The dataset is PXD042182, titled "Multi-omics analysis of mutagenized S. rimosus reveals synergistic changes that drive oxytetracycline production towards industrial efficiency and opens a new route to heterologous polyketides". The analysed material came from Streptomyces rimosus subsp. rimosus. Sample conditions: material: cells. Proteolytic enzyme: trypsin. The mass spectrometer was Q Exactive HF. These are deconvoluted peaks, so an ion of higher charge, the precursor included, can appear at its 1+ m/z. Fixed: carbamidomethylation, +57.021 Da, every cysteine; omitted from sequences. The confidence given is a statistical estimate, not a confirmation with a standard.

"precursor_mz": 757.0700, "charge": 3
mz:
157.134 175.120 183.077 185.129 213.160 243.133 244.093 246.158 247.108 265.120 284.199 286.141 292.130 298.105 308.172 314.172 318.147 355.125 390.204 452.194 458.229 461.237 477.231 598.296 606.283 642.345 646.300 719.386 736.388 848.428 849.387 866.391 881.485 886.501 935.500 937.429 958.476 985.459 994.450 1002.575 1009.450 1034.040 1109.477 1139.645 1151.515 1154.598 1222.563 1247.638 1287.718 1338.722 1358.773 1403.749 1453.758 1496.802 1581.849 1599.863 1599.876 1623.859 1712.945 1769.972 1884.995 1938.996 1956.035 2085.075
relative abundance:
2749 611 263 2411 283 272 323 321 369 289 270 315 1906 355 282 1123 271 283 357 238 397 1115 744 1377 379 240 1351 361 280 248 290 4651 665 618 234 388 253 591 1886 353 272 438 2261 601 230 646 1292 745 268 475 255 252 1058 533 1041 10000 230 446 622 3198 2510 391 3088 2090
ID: ALEADGIPVRPGPDALVHAQDK
Conf.: very high
Modified residues: none; Precursor error: +0.8 ppm; Share of listed intensity explained: 57%; Bond coverage: 11 of 21; Species: Streptomyces rimosus
Assigned peaks:
| m/z | ion |
|---|---|
| 157.134 | a2 |
| 185.129 | b2 |
| 213.160 | int. LV |
| 243.133 | int. LE |
| 244.093 | int. QD |
| 284.199 | int. ALV |
| 286.141 | int. DGI |
| 308.172 | int. VHA |
| 314.172 | b3 |
| 461.237 | y4 |
| 598.296 | y5 |
| 881.485 | y8 |
| 1034.040 | y20-18^2 |
| 1247.638 | y12 |
| 1403.749 | y13 |
| 1581.849 | y15-18 |
| 1599.863 | y15 |
| 1712.945 | y16 |
| 1769.972 | y17 |
| 1884.995 | y18 |
| 1938.996 | y19-17 |
| 1956.035 | y19 |
| 2085.075 | y20 |